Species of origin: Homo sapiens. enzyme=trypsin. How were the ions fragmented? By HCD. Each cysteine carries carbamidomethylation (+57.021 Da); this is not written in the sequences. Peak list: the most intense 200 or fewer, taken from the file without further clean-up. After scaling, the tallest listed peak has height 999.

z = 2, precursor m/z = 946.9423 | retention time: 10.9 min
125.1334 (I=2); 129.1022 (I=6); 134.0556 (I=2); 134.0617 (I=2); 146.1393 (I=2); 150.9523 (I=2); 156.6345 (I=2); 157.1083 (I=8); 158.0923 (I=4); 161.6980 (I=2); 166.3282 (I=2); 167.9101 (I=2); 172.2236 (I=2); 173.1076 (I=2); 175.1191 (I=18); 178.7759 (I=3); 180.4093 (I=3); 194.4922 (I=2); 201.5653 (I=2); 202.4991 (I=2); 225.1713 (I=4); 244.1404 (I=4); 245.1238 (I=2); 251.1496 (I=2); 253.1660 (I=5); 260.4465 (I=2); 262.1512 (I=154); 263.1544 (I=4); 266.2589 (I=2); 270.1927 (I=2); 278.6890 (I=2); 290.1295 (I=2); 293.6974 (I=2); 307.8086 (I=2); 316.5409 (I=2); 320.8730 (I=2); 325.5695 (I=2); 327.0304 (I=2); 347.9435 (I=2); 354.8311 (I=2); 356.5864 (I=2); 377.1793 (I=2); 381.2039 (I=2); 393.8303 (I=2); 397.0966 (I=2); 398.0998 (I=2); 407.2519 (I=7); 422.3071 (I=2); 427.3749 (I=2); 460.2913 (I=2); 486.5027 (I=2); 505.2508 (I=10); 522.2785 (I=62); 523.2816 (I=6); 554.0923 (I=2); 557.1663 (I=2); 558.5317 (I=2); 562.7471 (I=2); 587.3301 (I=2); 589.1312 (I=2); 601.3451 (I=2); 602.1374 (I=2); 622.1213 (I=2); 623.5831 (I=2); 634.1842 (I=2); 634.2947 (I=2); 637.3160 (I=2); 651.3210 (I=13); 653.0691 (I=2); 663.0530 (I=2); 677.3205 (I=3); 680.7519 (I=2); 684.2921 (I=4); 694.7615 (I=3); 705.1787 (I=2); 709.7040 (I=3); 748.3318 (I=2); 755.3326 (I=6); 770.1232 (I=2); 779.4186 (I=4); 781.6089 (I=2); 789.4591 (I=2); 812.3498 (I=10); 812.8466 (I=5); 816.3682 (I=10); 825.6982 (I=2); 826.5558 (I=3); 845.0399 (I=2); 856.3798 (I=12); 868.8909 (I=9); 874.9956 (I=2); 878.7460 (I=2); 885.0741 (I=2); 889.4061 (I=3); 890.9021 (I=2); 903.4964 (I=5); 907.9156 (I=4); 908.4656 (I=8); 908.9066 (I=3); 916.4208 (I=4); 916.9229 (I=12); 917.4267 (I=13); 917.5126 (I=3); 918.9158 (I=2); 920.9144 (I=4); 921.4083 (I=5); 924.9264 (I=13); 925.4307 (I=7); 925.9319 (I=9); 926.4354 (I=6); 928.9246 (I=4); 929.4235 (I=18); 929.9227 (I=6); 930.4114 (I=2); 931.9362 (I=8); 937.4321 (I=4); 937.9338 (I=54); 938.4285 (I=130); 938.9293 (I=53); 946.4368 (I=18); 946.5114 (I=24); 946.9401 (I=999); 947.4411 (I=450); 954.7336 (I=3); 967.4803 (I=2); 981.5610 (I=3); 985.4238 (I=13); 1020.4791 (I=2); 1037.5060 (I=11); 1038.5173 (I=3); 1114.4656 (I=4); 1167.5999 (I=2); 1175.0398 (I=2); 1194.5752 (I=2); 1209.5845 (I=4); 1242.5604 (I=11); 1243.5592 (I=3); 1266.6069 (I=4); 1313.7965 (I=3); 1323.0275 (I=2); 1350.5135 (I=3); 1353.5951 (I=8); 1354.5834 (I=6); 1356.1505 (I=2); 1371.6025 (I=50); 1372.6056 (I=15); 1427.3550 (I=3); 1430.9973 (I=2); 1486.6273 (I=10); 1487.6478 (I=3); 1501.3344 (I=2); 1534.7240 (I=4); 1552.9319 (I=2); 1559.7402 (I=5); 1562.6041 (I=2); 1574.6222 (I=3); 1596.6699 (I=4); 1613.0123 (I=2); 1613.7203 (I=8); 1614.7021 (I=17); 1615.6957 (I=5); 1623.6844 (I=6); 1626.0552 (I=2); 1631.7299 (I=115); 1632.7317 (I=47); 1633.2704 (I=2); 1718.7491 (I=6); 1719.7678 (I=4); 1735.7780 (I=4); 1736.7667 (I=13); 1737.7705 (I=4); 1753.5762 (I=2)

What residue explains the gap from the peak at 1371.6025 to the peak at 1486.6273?
That is a gap of 115.0248, so it matches aspartate (D) (residue mass 115.0269).

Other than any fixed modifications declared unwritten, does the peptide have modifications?
Nope.

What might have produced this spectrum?
RLHDEKEETAGSYDSR [99%]

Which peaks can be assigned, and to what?
y1	175.1191
y2	262.1512
y3	377.1793
y6	684.2921
y7	755.3326
y8	856.3798
y9	985.4238
y10	1114.4656
y11	1242.5604
y12	1371.6025
y13	1486.6273
y14	1623.6844
y14²⁺	812.3498
y15	1736.7667
y15²⁺	868.8909
b2	270.1927
b3	407.2519
b4	522.2785
b5	651.3210
b6	779.4186
b7	908.4656
b8	1037.5060
b10	1209.5845
b11	1266.6069
b12²⁺	677.3205
b14	1631.7299
b14²⁺	816.3682
b15	1718.7491
y1-H2O	157.1083
y1-NH3	158.0923
y2-H2O	244.1404
y2-NH3	245.1238
y12-H2O	1353.5951
b2-NH3	253.1660
b4-NH3	505.2508
b5-NH3	634.2947
b8-NH3	1020.4791
b14-H2O	1613.7203
b14-NH3	1614.7021
prec-H2O²⁺	937.9338
prec-NH3²⁺	938.4285
prec²⁺	946.9401
int(LH)	251.1496
y2 M+1	263.1544
b4 M+1	523.2816
y14²⁺ M+1	812.8466
prec-NH3²⁺ M+1	938.9293
prec²⁺ M+1	947.4411
b8 M+1	1038.5173
y11 M+1	1243.5592
y12 M+1	1372.6056
b14-NH3 M+1	1615.6957
b14 M+1	1632.7317
y15 M+1	1737.7705

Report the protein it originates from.
Protein diaphanous homolog 1 (DIAPH1, O60610), residues 197 to 212.

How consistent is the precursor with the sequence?
The mass error is +2.1 ppm, as the calculated m/z is 946.9403.